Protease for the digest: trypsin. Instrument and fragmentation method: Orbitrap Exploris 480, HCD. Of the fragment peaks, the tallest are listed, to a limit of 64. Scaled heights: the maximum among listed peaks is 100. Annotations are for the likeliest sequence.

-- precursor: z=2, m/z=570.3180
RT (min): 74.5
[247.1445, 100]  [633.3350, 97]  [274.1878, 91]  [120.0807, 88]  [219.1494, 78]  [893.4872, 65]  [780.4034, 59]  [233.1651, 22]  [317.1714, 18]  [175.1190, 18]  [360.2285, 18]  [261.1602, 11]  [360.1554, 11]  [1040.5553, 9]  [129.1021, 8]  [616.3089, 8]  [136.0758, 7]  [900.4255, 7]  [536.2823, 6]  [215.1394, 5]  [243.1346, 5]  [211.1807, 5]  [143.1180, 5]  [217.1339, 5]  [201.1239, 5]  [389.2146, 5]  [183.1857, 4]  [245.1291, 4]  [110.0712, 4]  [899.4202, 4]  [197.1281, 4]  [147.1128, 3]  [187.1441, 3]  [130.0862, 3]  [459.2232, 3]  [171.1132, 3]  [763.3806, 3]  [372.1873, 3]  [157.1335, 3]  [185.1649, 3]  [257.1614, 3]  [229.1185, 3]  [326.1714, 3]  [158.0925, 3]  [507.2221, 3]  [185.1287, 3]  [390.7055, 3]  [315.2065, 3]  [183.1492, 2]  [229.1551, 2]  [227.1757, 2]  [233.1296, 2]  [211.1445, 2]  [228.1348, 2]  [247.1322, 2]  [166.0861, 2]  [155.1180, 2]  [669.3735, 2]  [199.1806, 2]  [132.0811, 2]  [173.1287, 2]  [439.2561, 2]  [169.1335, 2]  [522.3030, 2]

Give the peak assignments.
175.12 y1 | 274.19 y2 | 389.21 y3 | 536.28 y4 | 633.34 y5 | 317.17 y5^2 | 780.40 y6 | 390.71 y6^2 | 893.49 y7 | 1040.56 y8 | 247.14 b2 | 360.23 b3 | 158.09 y1-NH3 | 257.16 y2-NH3 | 372.19 y3-NH3 | 616.31 y5-NH3 | 763.38 y6-NH3 | 219.15 a2 | 217.13 int. FP-CO | 233.17 int. FL-CO | 245.13 int. FP | 261.16 int. FL | 360.16 int. PFD | 459.22 int. PFDV | 507.22 int. FPFD | 120.08 imm. F

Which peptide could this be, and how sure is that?
1) VFLFPFDVR, high, 99%

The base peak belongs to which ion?
It is b2 at m/z 247.1445: the first 2 residues (VF), charge 1+.

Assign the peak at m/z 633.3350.
Identity of m/z 633.3350: y5 - the last 5 residues (PFDVR), charge 1+.

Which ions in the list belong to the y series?
y1, y2, y3, y4, y5, y6, y7 and y8.

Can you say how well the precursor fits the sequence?
Error +3.4 ppm vs. calculated m/z 570.3160.